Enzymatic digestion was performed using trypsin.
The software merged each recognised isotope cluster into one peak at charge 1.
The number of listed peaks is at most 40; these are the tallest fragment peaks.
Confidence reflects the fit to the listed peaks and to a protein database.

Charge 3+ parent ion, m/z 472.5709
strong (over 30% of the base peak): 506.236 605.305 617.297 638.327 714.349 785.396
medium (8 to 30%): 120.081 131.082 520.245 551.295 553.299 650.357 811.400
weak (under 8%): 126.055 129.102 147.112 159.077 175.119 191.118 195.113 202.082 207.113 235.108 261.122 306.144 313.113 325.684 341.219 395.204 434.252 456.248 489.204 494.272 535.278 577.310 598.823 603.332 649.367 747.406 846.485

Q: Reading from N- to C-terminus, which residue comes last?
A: Lysine, K.

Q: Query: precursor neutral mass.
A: The value is 1414.691 Da, the product of (m/z − 1.00728) and 3.

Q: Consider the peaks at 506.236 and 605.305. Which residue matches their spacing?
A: Delta = 99.069; match: valine (V) (residue mass 99.068).

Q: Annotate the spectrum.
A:
120.081,F immonium
129.102,y1-18
147.112,y1
195.113,internal-PP
207.113,internal-SF-28
235.108,internal-SF
456.248,y4-64
489.204,b4-17
506.236,b4
520.245,y4
553.299,y5-64
577.310,a5
605.305,b5
617.297,y5
714.349,y6
747.406,y7-64
811.400,y7

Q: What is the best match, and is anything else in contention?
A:
* RSFDVPPPPM(ox)EK (confidence 0.99)

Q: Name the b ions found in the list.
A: b4 and b5.